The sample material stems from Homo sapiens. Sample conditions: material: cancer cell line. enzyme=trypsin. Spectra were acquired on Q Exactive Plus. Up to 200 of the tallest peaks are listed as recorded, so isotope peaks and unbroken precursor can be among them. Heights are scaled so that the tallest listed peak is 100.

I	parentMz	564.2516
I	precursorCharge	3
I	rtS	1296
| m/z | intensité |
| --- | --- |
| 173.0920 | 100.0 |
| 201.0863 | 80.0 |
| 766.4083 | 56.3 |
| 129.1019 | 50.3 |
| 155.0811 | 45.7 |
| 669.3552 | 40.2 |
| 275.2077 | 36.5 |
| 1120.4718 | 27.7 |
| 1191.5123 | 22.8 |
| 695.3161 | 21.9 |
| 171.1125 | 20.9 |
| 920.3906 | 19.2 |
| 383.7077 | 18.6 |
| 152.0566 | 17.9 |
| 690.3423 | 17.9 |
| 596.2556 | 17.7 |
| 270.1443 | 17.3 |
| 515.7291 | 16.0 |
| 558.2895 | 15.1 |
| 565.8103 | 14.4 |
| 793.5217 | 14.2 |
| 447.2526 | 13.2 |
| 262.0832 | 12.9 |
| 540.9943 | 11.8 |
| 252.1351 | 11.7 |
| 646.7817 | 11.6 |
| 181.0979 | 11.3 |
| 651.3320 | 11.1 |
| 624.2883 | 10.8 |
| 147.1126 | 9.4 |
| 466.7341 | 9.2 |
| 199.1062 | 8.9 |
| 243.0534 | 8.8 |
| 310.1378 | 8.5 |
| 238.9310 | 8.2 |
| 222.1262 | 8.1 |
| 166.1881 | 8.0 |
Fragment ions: [(173.09, "a2+"), (201.09, "b2+"), (129.10, "y1-H2O+"), (275.21, "y2+"), (1120.47, "y10+"), (1191.51, "y11+"), (695.32, "y13++"), (171.11, "internal TP-CO"), (920.39, "y8+"), (690.34, "y6+"), (596.26, "y11++"), (270.14, "internal PTA"), (558.29, "y5-H2O+"), (447.25, "y4+"), (252.14, "internal PTA-H2O"), (646.78, "y12++"), (181.10, "internal TP-H2O"), (624.29, "b7-H2O+"), (147.11, "y1+"), (199.11, "internal TP")]
Suggested sequence: AETPTAAEDDNEGDKK
Est. probability: 0.99
Other contenders: -
PTMs: none
Chemical formula: C67H107N19O32
Precursor mass error: +0.0 ppm
Share of listed intensity explained: 63%
Cleavages seen: 10 of 15
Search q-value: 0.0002
Taxon: Homo sapiens
Order not shown by the fragments: A1-E2, A7-E8, N11-E12, G13-D14